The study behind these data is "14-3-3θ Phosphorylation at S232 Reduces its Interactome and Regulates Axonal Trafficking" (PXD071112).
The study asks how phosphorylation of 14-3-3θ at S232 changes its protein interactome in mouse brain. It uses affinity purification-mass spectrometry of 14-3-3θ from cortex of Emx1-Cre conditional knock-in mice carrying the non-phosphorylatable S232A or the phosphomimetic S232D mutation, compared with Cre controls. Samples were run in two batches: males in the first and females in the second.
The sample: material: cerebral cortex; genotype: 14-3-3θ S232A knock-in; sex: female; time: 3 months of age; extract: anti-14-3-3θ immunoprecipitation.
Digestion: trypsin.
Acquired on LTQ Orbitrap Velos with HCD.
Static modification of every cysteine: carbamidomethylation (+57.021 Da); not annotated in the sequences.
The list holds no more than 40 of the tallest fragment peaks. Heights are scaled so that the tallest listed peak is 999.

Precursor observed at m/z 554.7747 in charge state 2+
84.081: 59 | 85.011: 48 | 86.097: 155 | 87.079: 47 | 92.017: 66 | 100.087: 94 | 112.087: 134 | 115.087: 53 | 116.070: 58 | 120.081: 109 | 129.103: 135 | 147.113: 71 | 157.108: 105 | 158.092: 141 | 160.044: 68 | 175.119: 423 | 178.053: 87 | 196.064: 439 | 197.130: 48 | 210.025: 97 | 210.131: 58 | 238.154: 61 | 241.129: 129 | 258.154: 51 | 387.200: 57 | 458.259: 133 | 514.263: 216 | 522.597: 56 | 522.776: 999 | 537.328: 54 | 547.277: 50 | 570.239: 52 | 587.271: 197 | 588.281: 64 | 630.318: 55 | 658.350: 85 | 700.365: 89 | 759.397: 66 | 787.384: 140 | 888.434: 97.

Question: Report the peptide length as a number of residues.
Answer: Number of residues: 9.

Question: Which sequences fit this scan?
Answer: RTEAELSM(+15.99)R
Confidence: 99%
Alternatives: n/a

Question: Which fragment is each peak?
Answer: Imm-L/I = 86.097 | Imm-R-NH3 = 112.087 | y1-H2O+ = 157.108 | y1-NH3+ = 158.092 | y1+ = 175.119 | b2-NH3+ = 241.129 | b2+ = 258.154 | b3+ = 387.200 | prec-CH4SO++ = 522.776 | b5+ = 587.271 | y6-CH4SO+ = 658.350 | b6+ = 700.365 | a7+ = 759.397 | b7+ = 787.384 | y8-CH4SO+ = 888.434

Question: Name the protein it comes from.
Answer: SRC kinase signaling inhibitor 1 (Srcin1, A0A571BG39), residues 689 to 697.

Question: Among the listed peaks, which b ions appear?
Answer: b2, b3, b5, b6 and b7.

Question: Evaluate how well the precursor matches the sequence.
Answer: The m/z calculates to 554.7744, so the error is +0.5 ppm.

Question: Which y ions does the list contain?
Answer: y1.